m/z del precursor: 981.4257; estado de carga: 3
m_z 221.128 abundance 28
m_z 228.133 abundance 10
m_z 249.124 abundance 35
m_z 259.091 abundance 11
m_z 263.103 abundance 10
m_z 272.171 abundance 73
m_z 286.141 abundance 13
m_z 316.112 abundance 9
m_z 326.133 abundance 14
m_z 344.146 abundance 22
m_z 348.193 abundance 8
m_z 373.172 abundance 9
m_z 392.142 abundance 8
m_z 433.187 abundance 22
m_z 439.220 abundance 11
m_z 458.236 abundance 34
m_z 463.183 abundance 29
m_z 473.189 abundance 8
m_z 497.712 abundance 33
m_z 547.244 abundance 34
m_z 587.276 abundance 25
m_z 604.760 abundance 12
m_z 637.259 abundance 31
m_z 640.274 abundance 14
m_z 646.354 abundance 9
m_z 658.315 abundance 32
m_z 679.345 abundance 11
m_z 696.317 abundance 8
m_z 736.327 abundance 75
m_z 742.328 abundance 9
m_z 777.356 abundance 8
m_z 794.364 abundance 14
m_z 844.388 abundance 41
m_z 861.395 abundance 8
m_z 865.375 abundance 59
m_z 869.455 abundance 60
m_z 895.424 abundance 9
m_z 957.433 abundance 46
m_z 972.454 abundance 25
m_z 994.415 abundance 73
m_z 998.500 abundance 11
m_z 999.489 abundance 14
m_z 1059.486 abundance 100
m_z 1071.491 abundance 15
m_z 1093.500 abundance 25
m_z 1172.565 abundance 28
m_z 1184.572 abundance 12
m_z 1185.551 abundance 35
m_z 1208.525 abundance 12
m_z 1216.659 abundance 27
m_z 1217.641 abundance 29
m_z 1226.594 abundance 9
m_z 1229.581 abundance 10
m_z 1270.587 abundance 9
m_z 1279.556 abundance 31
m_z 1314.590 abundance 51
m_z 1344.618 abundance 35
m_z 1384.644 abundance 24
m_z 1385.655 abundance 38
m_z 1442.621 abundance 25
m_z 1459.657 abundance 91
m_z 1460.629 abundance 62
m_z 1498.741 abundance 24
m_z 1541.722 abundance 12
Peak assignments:
272.17 y2 +PR
458.24 y4 +GE
587.28 y5 +E
658.32 y6 +A
844.39 y7 +W
972.45 y8 +Q
1059.49 y9 +S
1172.57 y10 +I
1229.58 y11 +G
286.14 internal VDA
316.11 internal EGE
326.13 internal EVD-18
344.15 internal EVD
473.19 internal EEVD
Hits:
1) (+42.01)-M(+15.99)YENFVEEVDAVDNGISQWAEGEPR	0.90
Mods: acetylation on the N-terminus and oxidation on M1
Formula: C127H184N32O47S
Organism: Homo sapiens
Neutral mass: 2941.255 Da
Residues whose order the peaks leave open: M1-N14, G22-E23, P24-R25
Apparently also in the isolation window: FDEAIAELDTLSEESYK (2+, m/z 980.46): b2 263.10, b3 392.14, b4 463.18, y6 742.33, y10 1184.57, y12 1384.64

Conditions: The sample derives from Homo sapiens. Sample details: run type: fraction series; strain: Hep3B; material: cells; health: hepatocellular carcinoma; method: Q Exactive, data-dependent LC-MS/MS; fraction: fraction 22. Fragmentation by HCD.